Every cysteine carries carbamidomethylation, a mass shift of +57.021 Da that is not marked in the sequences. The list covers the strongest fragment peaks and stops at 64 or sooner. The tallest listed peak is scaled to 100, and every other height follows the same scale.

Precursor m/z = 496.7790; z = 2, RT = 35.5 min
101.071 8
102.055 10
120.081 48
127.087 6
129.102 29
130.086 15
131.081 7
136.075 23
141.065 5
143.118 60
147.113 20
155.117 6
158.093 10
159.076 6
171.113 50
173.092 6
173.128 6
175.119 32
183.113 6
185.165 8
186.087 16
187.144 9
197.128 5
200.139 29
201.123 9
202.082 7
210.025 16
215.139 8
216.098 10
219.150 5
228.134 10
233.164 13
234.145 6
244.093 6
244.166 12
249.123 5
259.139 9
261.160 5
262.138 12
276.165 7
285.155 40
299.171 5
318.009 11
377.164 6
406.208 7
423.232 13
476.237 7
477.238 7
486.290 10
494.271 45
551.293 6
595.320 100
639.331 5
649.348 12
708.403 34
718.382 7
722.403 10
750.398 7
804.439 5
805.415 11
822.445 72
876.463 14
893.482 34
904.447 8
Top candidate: VANLTAFTR (99%)
Chemical formula: C44H73N13O13 | Mass error: -1.6 ppm | Bonds covered: 8 of 8 | Precursor neutral mass: 991.543 Da | Residues the ladder does not order: none
Matched peaks:
101.071 8 ?
102.055 10 ?
120.081 48 Imm-F
127.087 6 ?
129.102 29 ?
130.086 15 ?
131.081 7 ?
136.075 23 ?
141.065 5 ?
143.118 60 a2
147.113 20 ?
155.117 6 ?
158.093 10 y1-NH3
159.076 6 ?
171.113 50 b2
173.092 6 int TA
173.128 6 ?
175.119 32 y1
183.113 6 ?
185.165 8 ?
186.087 16 int AN
187.144 9 int LT-CO
197.128 5 int LT-H2O
200.139 29 int NL-CO
201.123 9 ?
202.082 7 ?
210.025 16 ?
215.139 8 int LT
216.098 10 ?
219.150 5 ?
228.134 10 int NL
233.164 13 ?
234.145 6 ?
244.093 6 ?
244.166 12 ?
249.123 5 int FT
259.139 9 y2-NH3
261.160 5 ?
262.138 12 ?
276.165 7 y2
285.155 40 b3
299.171 5 int ANL
318.009 11 ?
377.164 6 ?
406.208 7 y3-NH3
423.232 13 y3
476.237 7 ?
477.238 7 ?
486.290 10 ?
494.271 45 y4
551.293 6 ?
595.320 100 y5
639.331 5 ?
649.348 12 ?
708.403 34 y6
718.382 7 ?
722.403 10 ?
750.398 7 ?
804.439 5 y7-H2O
805.415 11 y7-NH3
822.445 72 y7
876.463 14 y8-NH3
893.482 34 y8
904.447 8 ?

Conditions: For digestion, trypsin was used. Mass spectrometer used: Q Exactive.